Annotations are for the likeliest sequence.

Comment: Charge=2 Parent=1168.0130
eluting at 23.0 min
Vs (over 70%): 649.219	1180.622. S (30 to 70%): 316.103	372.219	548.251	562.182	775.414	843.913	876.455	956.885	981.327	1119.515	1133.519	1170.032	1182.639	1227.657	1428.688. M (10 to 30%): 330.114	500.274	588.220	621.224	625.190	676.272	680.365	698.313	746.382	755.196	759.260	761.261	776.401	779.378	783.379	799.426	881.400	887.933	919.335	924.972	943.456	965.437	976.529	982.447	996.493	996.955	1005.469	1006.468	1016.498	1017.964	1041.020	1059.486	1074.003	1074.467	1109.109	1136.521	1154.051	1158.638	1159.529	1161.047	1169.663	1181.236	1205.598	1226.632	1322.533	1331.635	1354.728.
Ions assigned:
mz,ion
372.219,y3
500.274,y4
775.414,y6
876.455,y7
1226.632,y11
1354.728,y12
843.913,y15^2+
562.182,b4
649.219,b5
981.327,b8
759.260,b6-H2O
1159.529,prec-NH3^2+
Peptide call: [Acetyl]-M[Oxidation]DEQSQGM[Oxidation]QGPPVTQFQPQK (0.90)
Molecular formula: C97H151N27O36S2; Calculated monoisotopic mass: 2334.0256 Da; Matched intensity: 23%; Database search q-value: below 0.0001; Neutral mass: 2334.011 Da; Stretches of unproven order: M1-Q4, Q6-M8, G10-V13, Q15-F16, P18-K20

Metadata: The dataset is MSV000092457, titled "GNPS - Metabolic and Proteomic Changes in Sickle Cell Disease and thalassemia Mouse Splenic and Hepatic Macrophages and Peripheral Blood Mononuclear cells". The sample comes from Mus musculus. Sample details: material: spleen macrophages; health: beta-thalassemia; genotype: Hbbth3/+ (heterozygous beta1/beta2 globin deletion). Digest: trypsin. Instrument used: timsTOF Pro 2.